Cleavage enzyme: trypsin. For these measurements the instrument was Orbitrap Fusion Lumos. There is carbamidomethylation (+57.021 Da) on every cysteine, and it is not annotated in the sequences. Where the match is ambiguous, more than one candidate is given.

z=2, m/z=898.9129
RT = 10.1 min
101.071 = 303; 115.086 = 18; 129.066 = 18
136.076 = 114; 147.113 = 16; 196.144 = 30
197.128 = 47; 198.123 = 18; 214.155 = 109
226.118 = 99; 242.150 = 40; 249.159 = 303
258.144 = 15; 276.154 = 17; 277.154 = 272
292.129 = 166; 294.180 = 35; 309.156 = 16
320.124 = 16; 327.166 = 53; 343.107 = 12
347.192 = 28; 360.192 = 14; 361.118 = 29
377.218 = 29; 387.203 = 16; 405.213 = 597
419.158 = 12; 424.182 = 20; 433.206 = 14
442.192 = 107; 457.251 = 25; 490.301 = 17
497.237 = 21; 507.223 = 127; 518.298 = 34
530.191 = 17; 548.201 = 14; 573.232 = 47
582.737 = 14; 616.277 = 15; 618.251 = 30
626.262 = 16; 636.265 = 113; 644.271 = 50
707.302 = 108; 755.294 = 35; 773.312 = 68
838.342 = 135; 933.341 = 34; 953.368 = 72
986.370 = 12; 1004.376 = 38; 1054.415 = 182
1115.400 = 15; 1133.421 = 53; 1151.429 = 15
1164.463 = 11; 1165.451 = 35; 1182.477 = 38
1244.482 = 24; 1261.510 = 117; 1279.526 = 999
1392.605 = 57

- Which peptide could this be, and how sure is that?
  LYQIPQTDMAECAEK (confidence 99%)

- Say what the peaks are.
  147.113 is y1+ | 276.154 is y2+ | 347.192 is y3+ | 507.223 is y4+ | 636.265 is y5+ | 707.302 is y6+ | 838.342 is y7+ | 953.368 is y8+ | 1054.415 is y9+ | 1182.477 is y10+ | 1279.526 is y11+ | 1392.605 is y12+ | 277.154 is b2+ | 405.213 is b3+ | 518.298 is b4+ | 258.144 is y2-H2O+ | 618.251 is y5-H2O+ | 1164.463 is y10-H2O+ | 1165.451 is y10-NH3+ | 582.737 is y10-H2O++ | 1261.510 is y11-H2O+ | 387.203 is b3-H2O+ | 249.159 is a2+ | 377.218 is a3+ | 490.301 is a4+ | 198.123 is internal PQ-CO | 214.155 is internal QI-CO | 226.118 is internal PQ | 242.150 is internal QI | 292.129 is internal YQ | 309.156 is internal PQT-H2O | 327.166 is internal PQT | 343.107 is internal AEC-H2O | 361.118 is internal AEC | 419.158 is internal TDMA | 442.192 is internal PQTD | 573.232 is internal PQTDM | 644.271 is internal PQTDMA | 101.071 is immonium Q | 136.076 is immonium Y

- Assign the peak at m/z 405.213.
  m/z 405.213 is labelled b3+, which refers to the first 3 residues (LYQ), charge 1+.

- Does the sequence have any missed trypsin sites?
  Missed cleavages: none.

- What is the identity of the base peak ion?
  The identity of the m/z 1279.526 peak is y11+: the last 11 residues (PQTDMAECAEK), charge 1+.

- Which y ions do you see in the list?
  y1, y2, y3, y4, y5, y6, y7, y8, y9, y10, y11 and y12.